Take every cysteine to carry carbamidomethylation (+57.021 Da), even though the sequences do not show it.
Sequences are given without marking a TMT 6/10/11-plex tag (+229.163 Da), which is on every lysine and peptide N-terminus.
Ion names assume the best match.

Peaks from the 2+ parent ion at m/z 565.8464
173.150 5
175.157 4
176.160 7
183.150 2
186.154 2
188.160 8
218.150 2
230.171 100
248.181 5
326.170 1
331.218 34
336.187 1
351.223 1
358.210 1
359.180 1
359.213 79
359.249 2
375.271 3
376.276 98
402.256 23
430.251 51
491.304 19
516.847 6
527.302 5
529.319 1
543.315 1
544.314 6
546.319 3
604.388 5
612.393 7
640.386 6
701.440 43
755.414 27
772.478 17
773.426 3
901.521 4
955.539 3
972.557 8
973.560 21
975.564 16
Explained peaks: tag ion 230.171 | y2 331.218 | y6 2+ 351.223 | b1 359.213 | y3 402.256 | b2 430.251 | b3 529.319 | y6 701.440 | y7 772.478
Interpretation: Q[+0.9840]AVSLARR - 95%
Modifications: deamidation on Q1
Chemical formula: C45[13C]4H88N15[15N]O14
Bonds covered: 5 of 7
Species: Mus musculus
Observed mass: 1129.678 Da
Stretches of unproven order: S4-L5

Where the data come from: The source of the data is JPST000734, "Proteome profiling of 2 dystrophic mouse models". Material from Mus musculus was analysed. Muscle cryosections lysed in SDS, filter-aided digestion with trypsin, TMT10plex labelling, IPG-IEF pH 3.7-4.9 peptide fractionation; nanoLC C18 with DMSO/formic acid gradient, Q Exactive data-dependent top-5 HCD. Recorded for this sample: strain: C57BL/6 background; material: tibialis anterior muscle; health: mixed: healthy and Duchenne muscular dystrophy models; time: 80 weeks of age; multiplexed genotypes: wild type, mdx, mdx52 (3 mice each); fraction: IEF fraction 39. Protease used: trypsin. Instrument used: Q Exactive. Fragmentation used: HCD.